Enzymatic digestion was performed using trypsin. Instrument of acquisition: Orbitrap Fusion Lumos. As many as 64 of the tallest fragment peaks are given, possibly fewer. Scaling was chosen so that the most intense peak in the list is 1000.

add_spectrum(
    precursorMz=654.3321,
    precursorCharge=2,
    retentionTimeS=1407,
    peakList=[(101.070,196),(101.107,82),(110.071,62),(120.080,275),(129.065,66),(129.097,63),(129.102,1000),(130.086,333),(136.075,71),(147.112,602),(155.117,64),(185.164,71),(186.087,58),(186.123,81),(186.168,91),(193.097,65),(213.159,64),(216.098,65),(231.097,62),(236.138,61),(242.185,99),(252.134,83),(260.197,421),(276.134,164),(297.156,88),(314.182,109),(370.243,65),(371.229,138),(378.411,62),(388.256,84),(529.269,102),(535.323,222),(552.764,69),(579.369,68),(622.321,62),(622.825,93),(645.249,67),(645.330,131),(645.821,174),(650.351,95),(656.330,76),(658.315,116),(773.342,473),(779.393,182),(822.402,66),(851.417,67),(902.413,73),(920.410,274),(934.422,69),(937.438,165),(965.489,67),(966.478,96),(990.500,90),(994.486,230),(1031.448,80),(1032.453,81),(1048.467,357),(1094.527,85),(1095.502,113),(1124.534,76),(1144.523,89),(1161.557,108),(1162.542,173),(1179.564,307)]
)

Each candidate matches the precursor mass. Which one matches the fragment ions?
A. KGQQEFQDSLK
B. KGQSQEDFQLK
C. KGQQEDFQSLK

Choice B (KGQSQEDFQLK). Totals of matched b and y ions: 8 for A, 16 for B and 8 for C.

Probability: 99%
Fragment assignments: 147.112 [y1], 260.197 [y2], 388.256 [y3], 535.323 [y4], 650.351 [y5], 779.393 [y6], 994.486 [y8], 1179.564 [y10], 186.123 [b2], 314.182 [b3], 529.269 [b5], 658.315 [b6], 773.342 [b7], 920.410 [b8], 1048.467 [b9], 1161.557 [b10], 129.102 [y1-H2O], 130.086 [y1-NH3], 242.185 [y2-H2O], 370.243 [y3-H2O], 371.229 [y3-NH3], 552.764 [y9-H2O²⁺], 1162.542 [y10-NH3], 297.156 [b3-NH3], 1031.448 [b9-NH3], 1144.523 [b10-NH3], 101.107 [a1], 645.330 [parent-H2O²⁺], 645.821 [parent-NH3²⁺], 186.087 [int(GQ)], 216.098 [int(QS)], 276.134 [int(FQ)], 101.070 [imm(Q)], 120.080 [imm(F)], 1032.453 [b9-NH3 13C]